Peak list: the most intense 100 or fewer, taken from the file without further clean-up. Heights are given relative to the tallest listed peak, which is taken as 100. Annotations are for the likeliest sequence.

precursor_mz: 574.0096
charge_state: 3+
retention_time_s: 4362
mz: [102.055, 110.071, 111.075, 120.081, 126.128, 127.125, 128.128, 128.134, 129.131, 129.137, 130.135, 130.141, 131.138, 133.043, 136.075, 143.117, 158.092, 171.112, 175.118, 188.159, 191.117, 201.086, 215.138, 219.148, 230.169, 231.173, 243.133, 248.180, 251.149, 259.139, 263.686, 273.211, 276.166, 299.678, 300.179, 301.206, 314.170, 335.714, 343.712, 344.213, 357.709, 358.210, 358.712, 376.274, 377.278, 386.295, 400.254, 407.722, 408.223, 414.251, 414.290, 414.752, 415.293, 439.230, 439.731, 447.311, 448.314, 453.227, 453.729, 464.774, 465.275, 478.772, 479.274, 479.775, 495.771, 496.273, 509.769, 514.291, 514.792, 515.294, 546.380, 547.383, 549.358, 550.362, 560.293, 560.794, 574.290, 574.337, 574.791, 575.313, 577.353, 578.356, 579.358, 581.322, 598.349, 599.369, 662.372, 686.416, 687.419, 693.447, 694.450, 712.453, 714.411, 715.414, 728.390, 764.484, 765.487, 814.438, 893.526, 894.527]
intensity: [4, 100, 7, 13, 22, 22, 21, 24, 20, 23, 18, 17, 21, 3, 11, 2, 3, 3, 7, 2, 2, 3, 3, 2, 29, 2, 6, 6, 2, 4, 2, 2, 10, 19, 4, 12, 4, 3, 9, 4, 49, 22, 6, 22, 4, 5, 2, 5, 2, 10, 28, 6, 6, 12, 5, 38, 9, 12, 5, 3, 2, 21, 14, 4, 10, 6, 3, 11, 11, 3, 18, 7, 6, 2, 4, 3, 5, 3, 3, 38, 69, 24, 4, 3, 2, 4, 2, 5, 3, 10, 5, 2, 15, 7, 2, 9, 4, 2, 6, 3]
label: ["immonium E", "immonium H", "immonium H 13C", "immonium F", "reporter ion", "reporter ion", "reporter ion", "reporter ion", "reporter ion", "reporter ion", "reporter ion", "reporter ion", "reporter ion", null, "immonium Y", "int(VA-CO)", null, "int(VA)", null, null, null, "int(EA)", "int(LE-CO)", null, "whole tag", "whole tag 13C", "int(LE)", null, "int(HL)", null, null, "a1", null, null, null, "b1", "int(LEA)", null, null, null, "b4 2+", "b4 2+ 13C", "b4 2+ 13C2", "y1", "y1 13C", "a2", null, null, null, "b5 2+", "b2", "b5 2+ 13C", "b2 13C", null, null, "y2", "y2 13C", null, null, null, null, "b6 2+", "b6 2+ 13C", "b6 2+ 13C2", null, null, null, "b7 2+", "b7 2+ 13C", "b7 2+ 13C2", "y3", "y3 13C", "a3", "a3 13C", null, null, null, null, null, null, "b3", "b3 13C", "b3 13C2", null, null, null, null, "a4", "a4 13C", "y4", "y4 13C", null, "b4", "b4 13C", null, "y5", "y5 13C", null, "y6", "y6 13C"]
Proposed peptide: (tmt)-AIYHLEAFVAK(tmt)
Certainty: secure
Runners-up: none close
Chemical formula: C77[13C]8H132N16[15N]2O19
Monoisotopic mass: 1719.0125 Da
Mass error: -3.2 ppm
Share of listed intensity explained: 80%
Bond coverage: 10 of 10
Protein match: Replication factor C subunit 3 (Rfc3, Q8R323)
Species: Mus musculus
Neutral mass: 1719.007 Da
Stretches of unproven order: none

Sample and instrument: Sample source (organism): Mus musculus. The peptides come from proteins digested with trypsin. Spectra were acquired by HCD fragmentation; the instrument was Q Exactive Plus.